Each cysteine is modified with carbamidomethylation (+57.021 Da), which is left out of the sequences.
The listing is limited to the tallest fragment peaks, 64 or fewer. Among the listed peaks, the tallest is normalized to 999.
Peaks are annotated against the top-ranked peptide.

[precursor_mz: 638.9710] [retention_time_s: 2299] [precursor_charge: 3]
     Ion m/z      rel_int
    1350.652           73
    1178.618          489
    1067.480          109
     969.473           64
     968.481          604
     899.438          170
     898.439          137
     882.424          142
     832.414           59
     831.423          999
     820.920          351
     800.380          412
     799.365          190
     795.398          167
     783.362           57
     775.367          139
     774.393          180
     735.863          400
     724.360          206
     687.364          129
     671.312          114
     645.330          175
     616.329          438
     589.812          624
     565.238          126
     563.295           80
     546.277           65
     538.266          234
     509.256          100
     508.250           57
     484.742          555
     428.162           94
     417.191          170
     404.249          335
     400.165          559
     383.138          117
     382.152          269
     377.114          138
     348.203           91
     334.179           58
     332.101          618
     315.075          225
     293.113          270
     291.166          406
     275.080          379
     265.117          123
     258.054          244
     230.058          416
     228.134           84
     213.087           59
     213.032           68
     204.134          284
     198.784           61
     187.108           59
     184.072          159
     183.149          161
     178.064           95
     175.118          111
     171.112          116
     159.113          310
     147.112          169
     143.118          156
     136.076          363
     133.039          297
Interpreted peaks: y(1) +K 147.11 | y(2) +G 204.13 | y(3) +S 291.17 | y(4) +I 404.25 | y(6) +PD 616.33 | y(7) +A 687.36 | y(8) +S 774.39 | y(9) +G 831.42 | y(10) +H 968.48 | y(10)²⁺ 484.74 | y(12) +PI 1178.62 | y(12)²⁺ 589.81 | y(14)²⁺ +YE 735.86 | y(16)²⁺ +GI 820.92 | b(2) +CN 275.08 | b(3) +G 332.10 | y(2)-NH3 187.11 | y(13)-H2O²⁺ 645.33 | b(2)-NH3 258.05 | b(3)-NH3 315.08 | b(4)-NH3 428.16 | internal-GI-CO 143.12 | internal-GI 171.11 | internal-PD 213.09 | internal-YE-CO 265.12 | internal-YE 293.11 | internal-PIH 348.20 | internal-PIHGSA 563.30 | Y immonium 136.08
Ranking:
1. CNGIYEPIHGSAPDISGK (0.99)
Chemical formula: C82H127N23O28S
Backbone bonds with an ion: 13 of 17
Measured neutral mass: 1913.891 Da
Residues the ladder does not order: C1-N2, Y5-E6, P7-I8, P13-D14

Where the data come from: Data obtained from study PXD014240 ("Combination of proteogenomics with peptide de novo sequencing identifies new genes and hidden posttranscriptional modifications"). Sample: Sordaria macrospora. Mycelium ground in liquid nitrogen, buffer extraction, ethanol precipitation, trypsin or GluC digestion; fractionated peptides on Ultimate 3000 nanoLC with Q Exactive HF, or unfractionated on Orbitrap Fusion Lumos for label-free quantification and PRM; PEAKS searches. Sample details: strain: R19027 (wild type); genotype: wild type; genome: PRJNA391581; material: mycelium; time: 7 days; medium: BMM liquid medium; method: trypsin digestion, pH 8. Peptides were generated by digestion with trypsin.